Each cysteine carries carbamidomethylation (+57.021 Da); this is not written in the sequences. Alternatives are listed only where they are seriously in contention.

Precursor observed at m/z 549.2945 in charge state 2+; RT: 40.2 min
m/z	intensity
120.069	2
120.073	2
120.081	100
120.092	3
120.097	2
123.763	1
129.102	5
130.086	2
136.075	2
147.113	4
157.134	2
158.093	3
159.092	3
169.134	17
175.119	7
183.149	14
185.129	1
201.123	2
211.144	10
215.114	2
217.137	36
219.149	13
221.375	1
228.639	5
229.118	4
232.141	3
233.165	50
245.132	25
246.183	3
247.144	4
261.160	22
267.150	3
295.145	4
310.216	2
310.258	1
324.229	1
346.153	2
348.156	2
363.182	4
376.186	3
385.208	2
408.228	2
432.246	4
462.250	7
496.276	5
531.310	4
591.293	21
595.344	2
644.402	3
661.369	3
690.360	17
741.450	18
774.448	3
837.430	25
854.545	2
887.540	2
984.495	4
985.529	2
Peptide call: IFFVEVMGR [about even, 50%]; LFFVEVMGR [about even, 50%]
Fragment matches (top candidate): [(120.081, "imm. F"), (158.093, "y(1)-NH3"), (175.119, "y(1)"), (201.123, "int. VE-CO"), (215.114, "y(2)-NH3"), (219.149, "int. FV-CO"), (229.118, "int. VE"), (232.141, "y(2)"), (233.165, "a(2)"), (247.144, "int. FV"), (261.160, "b(2)"), (267.150, "int. FF-CO"), (295.145, "int. FF"), (346.153, "y(3)-NH3"), (363.182, "y(3)"), (376.186, "int. FVE"), (408.228, "b(3)"), (462.250, "y(4)"), (591.293, "y(5)"), (690.360, "y(6)"), (837.430, "y(7)"), (984.495, "y(8)")]

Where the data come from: Digestion: trypsin. The mass spectrometer used was Q Exactive HF, with HCD as the fragmentation method.